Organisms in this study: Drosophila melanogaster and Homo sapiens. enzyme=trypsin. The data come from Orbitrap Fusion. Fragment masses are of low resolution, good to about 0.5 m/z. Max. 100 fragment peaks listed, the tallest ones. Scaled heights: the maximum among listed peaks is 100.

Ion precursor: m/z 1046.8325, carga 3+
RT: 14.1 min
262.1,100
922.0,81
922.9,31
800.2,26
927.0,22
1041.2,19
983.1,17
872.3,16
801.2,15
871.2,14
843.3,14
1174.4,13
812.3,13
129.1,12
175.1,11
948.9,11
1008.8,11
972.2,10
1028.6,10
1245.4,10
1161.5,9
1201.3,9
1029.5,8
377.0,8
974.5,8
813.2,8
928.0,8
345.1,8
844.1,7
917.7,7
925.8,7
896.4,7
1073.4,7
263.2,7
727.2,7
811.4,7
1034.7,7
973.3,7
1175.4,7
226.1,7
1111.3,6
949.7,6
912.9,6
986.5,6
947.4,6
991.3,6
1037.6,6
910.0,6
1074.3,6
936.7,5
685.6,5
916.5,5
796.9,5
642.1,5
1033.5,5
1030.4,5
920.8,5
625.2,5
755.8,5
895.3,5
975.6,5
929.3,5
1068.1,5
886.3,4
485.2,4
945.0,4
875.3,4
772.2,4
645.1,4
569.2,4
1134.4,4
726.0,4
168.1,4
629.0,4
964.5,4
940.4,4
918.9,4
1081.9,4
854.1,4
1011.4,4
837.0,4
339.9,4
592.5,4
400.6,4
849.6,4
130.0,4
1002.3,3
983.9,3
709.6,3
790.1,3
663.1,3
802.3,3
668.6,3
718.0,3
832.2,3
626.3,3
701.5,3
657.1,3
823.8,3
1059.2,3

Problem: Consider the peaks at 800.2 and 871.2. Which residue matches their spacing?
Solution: Here the gap is 71.0, a match for alanine (A) with its residue mass of 71.0.

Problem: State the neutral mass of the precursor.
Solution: Neutral mass = 3 × (m/z − 1.00728) = 3137.476 Da.

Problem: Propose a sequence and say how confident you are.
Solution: DVKPKEDPQETGEPAGNTATTTAPAGDDAVR
Certainty: high, 99%

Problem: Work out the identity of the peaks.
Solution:
ion	m/z
y1	175.1
y3	345.1
y8	800.2
y8 13C	801.2
b7	812.3
b7 13C	813.2
y18(2+)	843.3
y9	871.2
b18(2+)	947.4
y10	972.2
y10 13C	973.3
b19(2+)	983.1
b20(2+)	1033.5
y11	1073.4
y11 13C	1074.3
b22(2+)	1134.4
b23-17(2+) or b23-18(2+)	1161.5
y12	1174.4
y12 13C	1175.4
y13	1245.4